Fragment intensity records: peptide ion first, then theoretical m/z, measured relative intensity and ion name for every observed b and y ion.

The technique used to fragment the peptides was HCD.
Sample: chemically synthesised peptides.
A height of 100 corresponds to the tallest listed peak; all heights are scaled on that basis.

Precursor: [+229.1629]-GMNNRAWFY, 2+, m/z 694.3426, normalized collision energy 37
182.081: 29 [y1]
287.192: 37 [b1]
329.150: 47 [y2]
401.713: 100 [b5(2+)]
418.232: 45 [b2]
437.232: 32 [b6(2+)]
530.271: 53 [b7(2+)]
532.275: 61 [b3]
603.806: 37 [b8(2+)]
646.318: 50 [b4]
742.367: 16 [y5]
802.419: 8 [b5]
873.456: 13 [b6]
970.453: 18 [y7]
1059.536: 13 [b7]
1101.493: 26 [y8]

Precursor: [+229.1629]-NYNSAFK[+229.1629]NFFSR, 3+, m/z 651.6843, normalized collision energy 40
175.119: 100 [y1]
262.151: 19 [y2]
344.213: 89 [b1]
507.276: 46 [b2]
514.298: 6 [y6(2+)]
556.288: 21 [y4]
587.832: 7 [y7(2+)]
621.319: 51 [b3]
623.351: 11 [y8(2+)]
666.867: 9 [y9(2+)]
670.331: 25 [y5]
699.383: 55 [b8(2+)]
708.351: 46 [b4]
723.888: 12 [y10(2+)]
772.917: 12 [b9(2+)]
779.389: 48 [b5]
805.420: 17 [y11(2+)]
846.451: 6 [b10(2+)]
889.967: 33 [b11(2+)]
926.457: 28 [b6]
1027.589: 9 [y6]
1174.657: 13 [y7]
1245.694: 7 [y8]
1332.726: 7 [y9]
1446.769: 6 [y10]
1609.832: 4 [y11]

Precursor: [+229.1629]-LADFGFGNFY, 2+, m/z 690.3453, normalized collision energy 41
182.081: 7 [y1]
329.150: 5 [y2]
343.254: 19 [b1]
414.291: 14 [b2]
529.318: 100 [b3]
676.387: 26 [b4]
733.408: 94 [b5]
880.477: 13 [b6]
937.498: 17 [b7]
1051.541: 12 [b8]

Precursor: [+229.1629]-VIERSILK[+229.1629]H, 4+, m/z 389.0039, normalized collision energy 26
156.077: 33 [y1]
257.171: 3 [y2(2+)]
328.217: 2 [y6(3+)]
329.239: 3 [b1]
364.237: 3 [b4(2+)]
407.753: 4 [b5(2+)]
413.771: 2 [y5(2+)]
442.323: 2 [b2]
464.295: 9 [b6(2+)]
466.646: 100 [b8(3+)]
513.335: 6 [y2]
520.837: 5 [b7(2+)]
571.365: 3 [b3]
612.885: 4 [y8(2+)]

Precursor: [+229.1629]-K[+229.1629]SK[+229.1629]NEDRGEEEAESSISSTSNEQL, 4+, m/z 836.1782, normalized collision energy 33
132.102: 8 [y1]
260.160: 29 [y2]
389.203: 4 [y3]
637.905: 4 [b5(2+)]
664.032: 10 [b11(3+)]
687.711: 8 [b12(3+)]
695.419: 15 [b6(2+)]
730.725: 28 [b13(3+)]
759.736: 30 [b14(3+)]
788.746: 100 [b15(3+)]
826.441: 75 [b16(3+)]
855.452: 88 [b17(3+)]
884.462: 34 [b18(3+)]
918.145: 15 [b19(3+)]
947.156: 19 [b20(3+)]
985.170: 35 [b21(3+)]
1028.184: 50 [b22(3+)]
1095.584: 7 [b13(2+)]
1139.100: 6 [b14(2+)]
1182.616: 27 [b15(2+)]
1239.158: 6 [b16(2+)]
1282.674: 8 [b17(2+)]

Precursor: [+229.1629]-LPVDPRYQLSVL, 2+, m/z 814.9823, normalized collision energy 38
231.170: 9 [y2]
343.254: 100 [b1]
440.307: 3 [b2]
454.282: 1 [b6(2+)]
539.375: 5 [b3]
654.402: 74 [b4]
699.901: 1 [b10(2+)]
975.562: 89 [y8]
1286.710: 4 [y11]

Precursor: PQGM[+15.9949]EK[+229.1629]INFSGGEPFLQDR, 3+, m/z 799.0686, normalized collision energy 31
175.119: 40 [y1]
226.119: 60 [b2]
283.140: 15 [b3]
290.146: 5 [y2]
388.208: 15 [y6(2+)]
418.204: 10 [y3]
430.175: 5 [b4]
458.742: 30 [b6(2+)]
515.284: 45 [b7(2+)]
531.289: 10 [y4]
572.305: 35 [b8(2+)]
645.839: 15 [b9(2+)]
678.357: 5 [y5]
689.355: 10 [b10(2+)]
746.377: 5 [b12(2+)]
775.410: 100 [y6]
810.898: 20 [b13(2+)]
904.452: 10 [y7]
918.994: 15 [y14(2+)]
961.474: 25 [y8]
983.515: 15 [y15(2+)]
1018.495: 65 [y9]
1029.560: 5 [b7]
1053.530: 75 [b17(2+)]
1085.544: 60 [y17(2+)]
1105.527: 85 [y10]
1149.573: 10 [y18(2+)]
1252.596: 50 [y11]
1366.639: 40 [y12]
1479.723: 10 [y13]

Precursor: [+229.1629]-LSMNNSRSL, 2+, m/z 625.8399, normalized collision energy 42
132.102: 23 [y1]
219.134: 41 [y2]
343.254: 92 [b1]
375.235: 16 [y3]
430.286: 100 [b2]
462.267: 20 [y4]
516.777: 37 [b7(2+)]
560.293: 18 [b8(2+)]
561.327: 65 [b3]
576.310: 14 [y5]
675.370: 78 [b4]
690.353: 12 [y6]
789.413: 41 [b5]
821.393: 16 [y7]
876.445: 25 [b6]
908.425: 61 [y8]

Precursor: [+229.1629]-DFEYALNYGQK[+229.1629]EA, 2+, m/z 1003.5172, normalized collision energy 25
345.197: 47 [b1]
492.266: 19 [b2]
576.355: 27 [y3]
621.308: 66 [b3]
704.414: 10 [y4]
761.435: 50 [y5]
784.371: 46 [b4]
855.409: 50 [b5]
894.472: 53 [b11(2+)]
924.499: 42 [y6]
958.993: 100 [b12(2+)]
968.493: 81 [b6]
1038.542: 63 [y7]
1082.536: 32 [b7]
1151.626: 39 [y8]
1222.663: 40 [y9]
1245.599: 29 [b8]
1302.620: 6 [b9]
1385.726: 40 [y10]
1430.679: 11 [b10]
1514.769: 10 [y11]
1661.837: 17 [y12]

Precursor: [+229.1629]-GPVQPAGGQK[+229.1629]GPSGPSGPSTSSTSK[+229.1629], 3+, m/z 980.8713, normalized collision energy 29
287.192: 26 [b1]
376.276: 18 [y1]
384.244: 4 [b2]
463.308: 17 [y2]
483.313: 30 [b3]
564.355: 9 [y3]
611.371: 100 [b4]
632.833: 7 [y11(2+)]
651.387: 11 [y4]
661.344: 5 [y12(2+)]
689.914: 31 [b10(2+)]
708.424: 3 [b5]
718.425: 28 [b11(2+)]
738.419: 18 [y5]
753.386: 14 [y14(2+)]
779.461: 14 [b6]
781.897: 11 [y15(2+)]
810.467: 26 [b13(2+)]
836.483: 5 [b7]
838.978: 33 [b14(2+)]
839.467: 48 [y6]
893.504: 4 [b8]
926.499: 6 [y7]
931.020: 19 [b16(2+)]
959.531: 32 [b17(2+)]
960.526: 28 [y16(2+)]
1021.563: 12 [b9]
1023.552: 33 [y8]
1024.555: 20 [y17(2+)]
1051.573: 6 [b19(2+)]
1053.066: 10 [y18(2+)]
1080.573: 29 [y9]
1081.576: 35 [y19(2+)]
1102.097: 6 [b20(2+)]
1117.095: 6 [y20(2+)]
1165.621: 98 [y21(2+)]
1167.605: 8 [y10]
1229.651: 12 [y22(2+)]
1239.653: 5 [b23(2+)]
1264.658: 25 [y11]
1279.185: 4 [y23(2+)]
1283.169: 6 [b24(2+)]
1321.680: 25 [y12]
1327.711: 10 [y24(2+)]
1378.821: 10 [b10]
1408.712: 7 [y13]
1435.842: 9 [b11]
1505.765: 16 [y14]
1562.786: 27 [y15]
1676.948: 4 [b14]